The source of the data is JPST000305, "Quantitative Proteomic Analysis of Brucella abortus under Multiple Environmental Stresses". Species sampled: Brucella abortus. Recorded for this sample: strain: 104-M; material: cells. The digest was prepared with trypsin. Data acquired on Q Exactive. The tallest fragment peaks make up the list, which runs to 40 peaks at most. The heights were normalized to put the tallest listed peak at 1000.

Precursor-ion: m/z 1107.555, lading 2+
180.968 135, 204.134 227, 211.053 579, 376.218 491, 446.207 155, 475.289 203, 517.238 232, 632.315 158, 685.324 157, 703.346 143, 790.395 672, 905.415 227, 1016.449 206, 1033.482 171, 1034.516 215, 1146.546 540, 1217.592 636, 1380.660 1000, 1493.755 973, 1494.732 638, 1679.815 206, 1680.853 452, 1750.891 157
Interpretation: TAAGYASVLYAIQN(deam)GEEVATGK
Conf.: 0.99
Elemental formula: C97H152N24O35; Calculated monoisotopic mass: 2213.0852 Da; Bonds covered: 12 of 21; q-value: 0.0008; Precursor neutral mass: 2213.095 Da
Peak assignments:
ion	m/z
y13	1380.660
y14	1493.755
y8	790.395
y12	1217.592
y11	1146.546
y4	376.218
b6-H2O	517.238
y9	905.415
y2	204.134
y10-NH3	1016.449
y16	1679.815
y5	475.289
y10	1033.482
y17	1750.891
b5-H2O	446.207
b8-H2O	703.346